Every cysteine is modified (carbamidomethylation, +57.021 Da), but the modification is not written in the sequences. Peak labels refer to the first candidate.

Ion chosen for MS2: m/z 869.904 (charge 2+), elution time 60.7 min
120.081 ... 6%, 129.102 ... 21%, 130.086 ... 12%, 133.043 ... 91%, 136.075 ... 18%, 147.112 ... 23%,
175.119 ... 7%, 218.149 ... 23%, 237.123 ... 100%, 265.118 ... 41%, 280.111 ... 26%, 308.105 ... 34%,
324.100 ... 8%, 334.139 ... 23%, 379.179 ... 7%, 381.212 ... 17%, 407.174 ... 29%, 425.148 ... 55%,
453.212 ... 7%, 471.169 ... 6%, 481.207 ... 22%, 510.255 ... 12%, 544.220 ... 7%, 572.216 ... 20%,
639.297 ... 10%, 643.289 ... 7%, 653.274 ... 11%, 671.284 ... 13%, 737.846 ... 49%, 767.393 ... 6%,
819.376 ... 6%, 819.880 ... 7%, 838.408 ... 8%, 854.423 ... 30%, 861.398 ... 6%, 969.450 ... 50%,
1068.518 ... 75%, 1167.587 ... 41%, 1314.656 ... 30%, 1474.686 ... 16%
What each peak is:
m/z 147.112: y1
m/z 218.149: y2
m/z 381.212: y3
m/z 510.255: y4
m/z 639.297: y5
m/z 767.393: y6
m/z 854.423: y7
m/z 969.450: y8
m/z 1068.518: y9
m/z 1167.587: y10
m/z 1314.656: y11
m/z 1474.686: y12
m/z 737.846: y12++
m/z 819.376: y13++
m/z 265.118: b2
m/z 425.148: b3
m/z 572.216: b4
m/z 671.284: b5
m/z 129.102: y1-H2O
m/z 130.086: y1-NH3
m/z 653.274: b5-H2O
m/z 237.123: a2
m/z 544.220: a4
m/z 643.289: a5
m/z 280.111: int(CF-CO)
m/z 308.105: int(CF)
m/z 324.100: int(YC)
m/z 407.174: int(CFV)
m/z 471.169: int(YCF)
m/z 120.081: imm. F
m/z 133.043: imm. C(cam)
m/z 136.075: imm. Y
m/z 819.880: y13++ isotope
First choice: TYCFVVDSKEEYAK
Conf.: firm, 99%
Other candidates: none found
Mods: only the fixed ones; Monoisotopic mass: 1737.7920 Da; Matched intensity: 92%; Protein: Myosin-3 (MYH3, P11055); Species: Homo sapiens; Precursor neutral mass: 1737.793 Da

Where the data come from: Origin (species): Homo sapiens. Conditions of this sample: method: strong cation exchange fractionation; extract: strong cation exchange peptide fraction; fraction: SCX fraction 5. The sample was digested using trypsin. Fragmentation | HCD.